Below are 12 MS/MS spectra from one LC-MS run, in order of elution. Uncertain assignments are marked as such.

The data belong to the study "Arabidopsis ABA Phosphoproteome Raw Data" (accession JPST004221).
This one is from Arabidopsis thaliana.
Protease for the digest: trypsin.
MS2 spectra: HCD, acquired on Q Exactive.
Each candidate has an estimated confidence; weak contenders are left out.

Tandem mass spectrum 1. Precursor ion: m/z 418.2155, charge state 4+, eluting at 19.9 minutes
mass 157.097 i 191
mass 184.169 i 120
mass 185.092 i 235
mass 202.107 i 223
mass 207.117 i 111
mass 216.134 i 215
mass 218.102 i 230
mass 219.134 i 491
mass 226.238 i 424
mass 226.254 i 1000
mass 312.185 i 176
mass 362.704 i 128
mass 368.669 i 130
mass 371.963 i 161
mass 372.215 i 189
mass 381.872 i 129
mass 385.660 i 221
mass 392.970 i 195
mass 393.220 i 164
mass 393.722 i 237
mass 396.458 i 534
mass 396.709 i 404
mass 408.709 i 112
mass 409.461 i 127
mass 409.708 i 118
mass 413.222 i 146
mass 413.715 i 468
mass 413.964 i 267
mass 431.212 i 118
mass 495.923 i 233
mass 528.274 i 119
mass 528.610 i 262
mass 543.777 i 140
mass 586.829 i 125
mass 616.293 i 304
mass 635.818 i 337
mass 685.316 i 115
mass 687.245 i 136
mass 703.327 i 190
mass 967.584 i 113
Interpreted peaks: 413.222 is y3 | 207.117 is y3++ | 312.185 is y5++ | 543.777 is y9++ | 635.818 is y11++ | 495.923 is y13+++ | 528.274 is y14+++ | 396.458 is y14++++ | 185.092 is b2 | 586.829 is y11-H3PO4++ | 157.097 is a2 | 393.722 is parent-H3PO4++++ | 413.715 is parent-H2O++++ | 396.709 is y14++++ iso1 | 413.964 is parent-H2O++++ iso1
Candidate: SPSKPSPAKS[Phospho]PIHTR
How sure: 0.85
Competing matches: nothing close
Calculated mass: 1668.8349 Da

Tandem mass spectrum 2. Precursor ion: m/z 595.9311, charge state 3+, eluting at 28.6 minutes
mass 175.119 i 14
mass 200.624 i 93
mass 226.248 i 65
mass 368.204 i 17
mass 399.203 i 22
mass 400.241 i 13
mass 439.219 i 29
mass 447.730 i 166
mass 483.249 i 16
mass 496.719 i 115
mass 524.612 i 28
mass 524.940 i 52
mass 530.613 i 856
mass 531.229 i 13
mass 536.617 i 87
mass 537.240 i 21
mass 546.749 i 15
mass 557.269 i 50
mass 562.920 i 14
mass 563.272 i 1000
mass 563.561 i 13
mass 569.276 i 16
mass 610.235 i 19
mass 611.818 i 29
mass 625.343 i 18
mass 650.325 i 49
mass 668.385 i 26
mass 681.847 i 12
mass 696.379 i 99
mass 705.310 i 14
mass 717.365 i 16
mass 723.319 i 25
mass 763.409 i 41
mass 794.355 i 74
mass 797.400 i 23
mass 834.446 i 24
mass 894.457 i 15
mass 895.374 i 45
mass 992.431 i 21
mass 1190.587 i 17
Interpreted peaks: 175.119 is y1 | 895.374 is y7 | 992.431 is y8 | 496.719 is y8++ | 610.235 is b6 | 723.319 is b7 | 794.355 is b8 | 400.241 is y3-H3PO4 | 200.624 is y3-H3PO4++ | 797.400 is y7-H3PO4 | 399.203 is y7-H3PO4++ | 894.457 is y8-H3PO4 | 447.730 is y8-H3PO4++ | 483.249 is y9-H3PO4++ | 611.818 is y12-H3PO4++ | 368.204 is b4-H3PO4 | 625.343 is b7-H3PO4 | 705.310 is b7-H2O | 696.379 is b8-H3PO4 | 1190.587 is b13-H3PO4 | 563.272 is parent-H3PO4+++
Candidate: RAAS[Phospho]GSLAPPNADRS[Phospho]R
How sure: 0.90
Competing matches: nothing close
Calculated mass: 1784.7720 Da

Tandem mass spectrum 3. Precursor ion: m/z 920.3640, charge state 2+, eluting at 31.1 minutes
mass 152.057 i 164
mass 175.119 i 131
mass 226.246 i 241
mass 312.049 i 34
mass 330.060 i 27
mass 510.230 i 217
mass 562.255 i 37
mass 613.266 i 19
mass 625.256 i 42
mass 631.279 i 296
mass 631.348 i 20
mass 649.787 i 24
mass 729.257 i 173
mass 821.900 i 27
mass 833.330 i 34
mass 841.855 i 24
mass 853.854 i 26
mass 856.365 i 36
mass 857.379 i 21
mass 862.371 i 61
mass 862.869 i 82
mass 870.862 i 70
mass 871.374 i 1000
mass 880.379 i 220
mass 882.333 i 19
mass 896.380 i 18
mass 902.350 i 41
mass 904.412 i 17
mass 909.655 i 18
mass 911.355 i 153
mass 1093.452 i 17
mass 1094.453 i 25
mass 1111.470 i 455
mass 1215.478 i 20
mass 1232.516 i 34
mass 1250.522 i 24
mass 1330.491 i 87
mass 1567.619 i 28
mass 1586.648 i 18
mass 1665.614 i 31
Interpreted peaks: 175.119 is y1 | 510.230 is y4 | 625.256 is y5 | 1111.470 is y9 | 833.330 is y14++ | 562.255 is b6 | 729.257 is b7 | 1215.478 is b11 | 1330.491 is b12 | 1665.614 is b15 | 1093.452 is y9-H2O | 1094.453 is y9-NH3 | 631.279 is b7-H3PO4 | 1232.516 is b12-H3PO4 | 1567.619 is b15-H3PO4 | 871.374 is parent-H3PO4++ | 911.355 is parent-H2O++
Candidate: SSSGSRS[Phospho]PPYEDGYDR
How sure: 0.90
Competing matches: nothing close
Calculated mass: 1838.7109 Da

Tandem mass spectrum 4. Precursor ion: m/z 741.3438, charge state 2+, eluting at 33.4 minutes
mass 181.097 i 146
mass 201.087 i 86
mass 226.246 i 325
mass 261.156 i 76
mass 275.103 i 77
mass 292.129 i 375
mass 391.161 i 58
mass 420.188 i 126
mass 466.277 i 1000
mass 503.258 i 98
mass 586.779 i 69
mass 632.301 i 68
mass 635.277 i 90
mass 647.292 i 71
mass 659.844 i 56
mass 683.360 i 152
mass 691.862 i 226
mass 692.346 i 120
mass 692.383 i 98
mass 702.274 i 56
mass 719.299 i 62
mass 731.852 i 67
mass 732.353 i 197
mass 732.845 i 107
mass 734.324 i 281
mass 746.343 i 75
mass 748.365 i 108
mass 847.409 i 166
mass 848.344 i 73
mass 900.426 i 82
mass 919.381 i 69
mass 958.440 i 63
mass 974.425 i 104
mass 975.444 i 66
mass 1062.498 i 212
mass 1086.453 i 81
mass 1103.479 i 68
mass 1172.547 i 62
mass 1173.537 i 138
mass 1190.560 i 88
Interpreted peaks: 466.277 is y4 | 647.292 is y5 | 734.324 is y6 | 847.409 is y7 | 1062.498 is y9 | 1190.560 is y10 | 292.129 is b2 | 420.188 is b3 | 635.277 is b5 | 748.365 is b6 | 958.440 is y8-NH3 | 1172.547 is y10-H2O | 1173.537 is y10-NH3 | 586.779 is y10-H2O++ | 275.103 is b2-NH3
Candidate: YQQSQIST[Phospho]PPPR
How sure: 0.95
Competing matches: nothing close
Calculated mass: 1480.6712 Da
Apparently also in the isolation window: FNEQEAEAAEENNNENQNK [z=3] - 261.156 is y2 | 391.161 is b3 | 503.258 is y4 | 632.301 is y5 | 719.299 is b6 | 746.343 is y6 | 848.344 is b7 | 919.381 is b8 | 974.425 is y8 | 1103.479 is y9

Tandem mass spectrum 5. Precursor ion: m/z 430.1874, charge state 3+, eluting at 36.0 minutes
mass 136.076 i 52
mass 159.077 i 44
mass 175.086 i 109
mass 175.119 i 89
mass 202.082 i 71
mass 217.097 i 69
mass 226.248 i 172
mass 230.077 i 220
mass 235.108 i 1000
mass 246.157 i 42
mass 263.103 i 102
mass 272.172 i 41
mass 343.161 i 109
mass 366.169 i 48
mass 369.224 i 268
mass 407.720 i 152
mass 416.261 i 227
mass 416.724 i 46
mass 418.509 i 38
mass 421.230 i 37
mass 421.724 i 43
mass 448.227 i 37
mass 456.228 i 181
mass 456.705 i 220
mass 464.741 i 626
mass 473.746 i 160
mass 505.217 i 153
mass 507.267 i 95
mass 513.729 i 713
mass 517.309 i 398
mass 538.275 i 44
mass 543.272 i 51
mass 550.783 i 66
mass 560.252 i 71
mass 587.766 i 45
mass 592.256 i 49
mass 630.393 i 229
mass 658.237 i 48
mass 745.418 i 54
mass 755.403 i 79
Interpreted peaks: 175.119 is y1 | 272.172 is y2 | 369.224 is y3 | 456.705 is y7++ | 513.729 is y8++ | 263.103 is b2 | 407.720 is y7-H3PO4++ | 464.741 is y8-H3PO4++ | 505.217 is y8-NH3++ | 538.275 is y9-H3PO4++ | 235.108 is a2 | 136.076 is Y immonium
Candidate: DFNGYRS[Phospho]PPR
How sure: 0.99
Competing matches: nothing close
Calculated mass: 1287.5398 Da

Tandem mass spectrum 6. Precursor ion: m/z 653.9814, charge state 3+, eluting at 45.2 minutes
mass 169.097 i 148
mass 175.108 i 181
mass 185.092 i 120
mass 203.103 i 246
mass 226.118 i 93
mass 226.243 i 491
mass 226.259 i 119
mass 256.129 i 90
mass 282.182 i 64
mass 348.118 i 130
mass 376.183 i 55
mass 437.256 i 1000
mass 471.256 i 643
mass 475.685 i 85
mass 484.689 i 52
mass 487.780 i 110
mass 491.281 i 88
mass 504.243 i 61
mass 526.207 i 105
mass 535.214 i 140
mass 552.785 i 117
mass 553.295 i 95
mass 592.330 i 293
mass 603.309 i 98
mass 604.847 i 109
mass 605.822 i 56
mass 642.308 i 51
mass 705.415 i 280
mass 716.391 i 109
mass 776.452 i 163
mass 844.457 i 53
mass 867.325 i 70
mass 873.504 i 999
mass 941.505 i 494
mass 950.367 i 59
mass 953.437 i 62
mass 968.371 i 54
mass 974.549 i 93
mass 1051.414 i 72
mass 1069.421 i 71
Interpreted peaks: 491.281 is y5 | 592.330 is y6 | 705.415 is y7 | 776.452 is y8 | 873.504 is y9 | 437.256 is y9++ | 974.549 is y10 | 487.780 is y10++ | 203.103 is b2 | 185.092 is b2-H2O | 256.129 is b3-H2O | 867.325 is b9-H2O | 968.371 is b10-H2O | 1069.421 is b11-H2O | 175.108 is a2 | 169.097 is internal PA | 282.182 is internal PAI
Candidate: TTATNT[Phospho]GGTTTPAITTTAAK
How sure: 0.40
Competing matches: TTAT[Phospho]NTGGTTTPAITTTAAK [0.30]; TTATNTGGT[Phospho]TTPAITTTAAK [0.05]
Too few site-determining ions to place the modification firmly.

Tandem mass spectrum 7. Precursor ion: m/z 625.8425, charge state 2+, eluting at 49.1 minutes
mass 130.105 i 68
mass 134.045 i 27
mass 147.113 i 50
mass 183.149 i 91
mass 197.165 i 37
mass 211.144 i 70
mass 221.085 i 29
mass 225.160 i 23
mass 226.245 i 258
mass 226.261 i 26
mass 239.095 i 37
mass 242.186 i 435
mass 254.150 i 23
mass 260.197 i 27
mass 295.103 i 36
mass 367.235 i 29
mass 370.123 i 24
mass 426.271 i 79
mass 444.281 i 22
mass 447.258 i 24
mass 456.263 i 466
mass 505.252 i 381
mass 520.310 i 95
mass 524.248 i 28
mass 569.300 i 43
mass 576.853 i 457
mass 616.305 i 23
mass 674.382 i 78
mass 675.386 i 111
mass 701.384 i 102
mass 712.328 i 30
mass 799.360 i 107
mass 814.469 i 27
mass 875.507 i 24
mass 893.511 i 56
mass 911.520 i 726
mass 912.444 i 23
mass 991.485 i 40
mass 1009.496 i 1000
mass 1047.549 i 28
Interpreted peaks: 147.113 is y1 | 260.197 is y2 | 444.281 is y4 | 712.328 is y6 | 799.360 is y7 | 912.444 is y8 | 1009.496 is y9 | 505.252 is y9++ | 569.300 is y10++ | 242.186 is b2 | 991.485 is b9 | 426.271 is y4-H2O | 701.384 is y7-H3PO4 | 814.469 is y8-H3PO4 | 911.520 is y9-H3PO4 | 456.263 is y9-H3PO4++ | 520.310 is y10-H3PO4++ | 225.160 is b2-NH3 | 893.511 is b9-H3PO4 | 447.258 is b9-H3PO4++ | 576.853 is parent-H3PO4++ | 183.149 is internal PL-CO | 211.144 is internal PL
Candidate: IKPLSTS[Phospho]PSLK
How sure: 0.50
Competing matches: IKPLSTSPS[Phospho]LK [0.40]; IKPLST[Phospho]SPSLK [0.05]
Too few site-determining ions to place the modification firmly.

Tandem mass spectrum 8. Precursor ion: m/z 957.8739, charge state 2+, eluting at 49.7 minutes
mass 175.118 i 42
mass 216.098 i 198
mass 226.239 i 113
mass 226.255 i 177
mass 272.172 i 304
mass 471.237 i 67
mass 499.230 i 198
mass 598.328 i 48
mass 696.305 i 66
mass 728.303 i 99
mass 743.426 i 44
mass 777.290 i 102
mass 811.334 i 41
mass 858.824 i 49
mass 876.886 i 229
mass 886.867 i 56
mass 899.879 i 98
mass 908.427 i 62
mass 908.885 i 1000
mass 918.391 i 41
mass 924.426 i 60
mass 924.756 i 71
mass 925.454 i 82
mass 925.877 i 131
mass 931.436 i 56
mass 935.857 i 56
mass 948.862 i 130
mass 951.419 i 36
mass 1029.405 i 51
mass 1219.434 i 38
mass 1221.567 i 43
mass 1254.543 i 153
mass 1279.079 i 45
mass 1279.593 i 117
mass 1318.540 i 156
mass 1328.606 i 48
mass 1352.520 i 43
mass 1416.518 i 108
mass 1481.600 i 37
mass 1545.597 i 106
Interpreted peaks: 175.118 is y1 | 272.172 is y2 | 696.305 is y6 | 811.334 is y7 | 1416.518 is y12 | 777.290 is y13++ | 858.824 is y14++ | 499.230 is b4 | 1219.434 is b10 | 598.328 is y6-H3PO4 | 1318.540 is y12-H3PO4 | 1352.520 is y12-CH4SO | 728.303 is y13-H3PO4++ | 1545.597 is b14-H3PO4 | 471.237 is a4 | 908.885 is parent-H3PO4++ | 925.877 is parent-CH4SO++ | 948.862 is parent-H2O++
Candidate: TPYHPMM[Oxidation]DDDGSLS[Phospho]PR
How sure: 0.60
Competing matches: TPYHPM[Oxidation]MDDDGSLS[Phospho]PR [0.25]
Too few site-determining ions to place the modification firmly.

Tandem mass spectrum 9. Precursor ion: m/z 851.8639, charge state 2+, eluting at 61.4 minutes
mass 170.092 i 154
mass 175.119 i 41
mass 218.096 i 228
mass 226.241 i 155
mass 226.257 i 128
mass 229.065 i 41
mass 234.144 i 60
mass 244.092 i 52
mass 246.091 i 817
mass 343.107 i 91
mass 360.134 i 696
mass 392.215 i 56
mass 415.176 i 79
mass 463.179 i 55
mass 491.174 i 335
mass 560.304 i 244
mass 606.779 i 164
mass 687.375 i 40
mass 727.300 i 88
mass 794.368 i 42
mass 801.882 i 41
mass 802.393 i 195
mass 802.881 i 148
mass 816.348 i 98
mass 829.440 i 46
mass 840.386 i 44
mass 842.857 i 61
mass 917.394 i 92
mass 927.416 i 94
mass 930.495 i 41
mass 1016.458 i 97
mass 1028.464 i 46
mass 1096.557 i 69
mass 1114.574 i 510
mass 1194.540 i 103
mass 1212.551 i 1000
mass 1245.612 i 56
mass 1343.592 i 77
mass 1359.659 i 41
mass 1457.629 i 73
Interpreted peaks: 234.144 is y2 | 392.215 is y4 | 560.304 is y6 | 727.300 is y7 | 840.386 is y8 | 927.416 is y9 | 1028.464 is y10 | 1212.551 is y12 | 606.779 is y12++ | 1343.592 is y13 | 1457.629 is y14 | 246.091 is b2 | 360.134 is b3 | 491.174 is b4 | 829.440 is y9-H3PO4 | 930.495 is y10-H3PO4 | 1114.574 is y12-H3PO4 | 1194.540 is y12-H2O | 1245.612 is y13-H3PO4 | 1359.659 is y14-H3PO4 | 229.065 is b2-NH3 | 343.107 is b3-NH3 | 218.096 is a2 | 463.179 is a4 | 802.881 is parent-H3PO4++ | 842.857 is parent-H2O++
Candidate: NMNMPSTSLS[Phospho]PAGTSK
How sure: 0.99
Competing matches: nothing close
Calculated mass: 1701.7103 Da

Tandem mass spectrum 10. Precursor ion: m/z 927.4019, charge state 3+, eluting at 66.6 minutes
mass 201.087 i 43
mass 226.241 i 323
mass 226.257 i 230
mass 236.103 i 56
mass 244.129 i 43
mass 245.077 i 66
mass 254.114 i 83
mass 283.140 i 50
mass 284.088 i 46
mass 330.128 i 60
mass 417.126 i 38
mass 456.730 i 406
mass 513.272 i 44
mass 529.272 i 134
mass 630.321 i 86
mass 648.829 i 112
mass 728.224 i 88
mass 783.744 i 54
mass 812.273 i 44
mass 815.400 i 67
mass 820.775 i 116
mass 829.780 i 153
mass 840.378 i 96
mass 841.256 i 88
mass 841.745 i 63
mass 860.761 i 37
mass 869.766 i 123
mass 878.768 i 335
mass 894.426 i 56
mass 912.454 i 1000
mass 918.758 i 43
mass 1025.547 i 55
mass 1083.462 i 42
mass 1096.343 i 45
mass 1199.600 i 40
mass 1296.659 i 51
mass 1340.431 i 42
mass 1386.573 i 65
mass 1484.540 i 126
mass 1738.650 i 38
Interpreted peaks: 529.272 is y4 | 630.321 is y5 | 815.400 is y7 | 912.454 is y8 | 456.730 is y8++ | 513.272 is y9++ | 1199.600 is y11 | 1296.659 is y12 | 648.829 is y12++ | 201.087 is b2 | 330.128 is b3 | 1484.540 is b14 | 840.378 is b9-H3PO4 | 1083.462 is b11-H3PO4 | 1386.573 is b14-H3PO4 | 283.140 is internal PGQ
Candidate: AEEIGS[Phospho]DGVNESTDPSSLPGQTPQER
How sure: 0.85
Competing matches: nothing close
Calculated mass: 2779.1822 Da

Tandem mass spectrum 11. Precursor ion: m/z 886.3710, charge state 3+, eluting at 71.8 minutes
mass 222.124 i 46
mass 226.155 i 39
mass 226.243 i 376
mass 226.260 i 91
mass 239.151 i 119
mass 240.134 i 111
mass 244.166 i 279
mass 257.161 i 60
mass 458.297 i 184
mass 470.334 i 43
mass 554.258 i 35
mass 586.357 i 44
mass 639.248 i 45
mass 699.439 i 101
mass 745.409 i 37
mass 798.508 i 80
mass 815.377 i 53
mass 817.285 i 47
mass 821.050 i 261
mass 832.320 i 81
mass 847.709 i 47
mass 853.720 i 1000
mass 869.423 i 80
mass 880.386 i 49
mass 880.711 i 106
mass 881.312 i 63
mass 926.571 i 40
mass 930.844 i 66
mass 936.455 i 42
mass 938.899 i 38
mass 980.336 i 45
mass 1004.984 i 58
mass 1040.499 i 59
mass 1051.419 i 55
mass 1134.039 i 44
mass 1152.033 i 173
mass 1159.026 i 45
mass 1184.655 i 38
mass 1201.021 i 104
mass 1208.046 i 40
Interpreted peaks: 458.297 is y4 | 586.357 is y5 | 699.439 is y6 | 798.508 is y7 | 926.571 is y8 | 1184.655 is y10 | 936.455 is y16++ | 1004.984 is y17++ | 1040.499 is y18++ | 1208.046 is y20-H2O++ | 817.285 is b14-H3PO4++ | 881.312 is b15-H3PO4++ | 930.844 is b16-H3PO4++ | 1051.419 is b18-H3PO4++
Candidate: S[Phospho]GS[Phospho]WAHDRDEGDEEQVLQPTIK
How sure: 0.90
Competing matches: nothing close
Calculated mass: 2656.0844 Da

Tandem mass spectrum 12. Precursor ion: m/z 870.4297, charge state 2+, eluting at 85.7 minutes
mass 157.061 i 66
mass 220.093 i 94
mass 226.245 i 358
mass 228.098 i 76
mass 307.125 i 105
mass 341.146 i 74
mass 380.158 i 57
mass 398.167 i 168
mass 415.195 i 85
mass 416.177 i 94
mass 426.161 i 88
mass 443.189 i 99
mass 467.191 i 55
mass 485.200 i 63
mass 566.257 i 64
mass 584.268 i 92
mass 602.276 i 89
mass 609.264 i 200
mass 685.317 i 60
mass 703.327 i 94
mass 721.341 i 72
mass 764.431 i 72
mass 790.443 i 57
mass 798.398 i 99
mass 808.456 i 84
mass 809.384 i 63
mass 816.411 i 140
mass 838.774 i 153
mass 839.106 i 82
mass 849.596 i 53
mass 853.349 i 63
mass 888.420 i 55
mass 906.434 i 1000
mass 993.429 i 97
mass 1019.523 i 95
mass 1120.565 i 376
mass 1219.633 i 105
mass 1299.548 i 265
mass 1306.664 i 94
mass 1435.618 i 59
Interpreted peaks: 609.264 is y5 | 809.384 is y7 | 906.434 is y8 | 1019.523 is y9 | 1120.565 is y10 | 1219.633 is y11 | 1306.664 is y12 | 721.341 is b8 | 808.456 is y8-H3PO4 | 888.420 is y8-H2O | 157.061 is b2-H2O | 228.098 is b3-H2O | 416.177 is b5-H2O | 602.276 is b7-H2O | 703.327 is b8-H2O | 816.411 is b9-H2O
Candidate: SSASTSVTIPSLPTS[Phospho]PK
How sure: 0.75
Competing matches: SSASTSVTIPSLPT[Phospho]SPK [0.10]
Too few site-determining ions to place the modification firmly.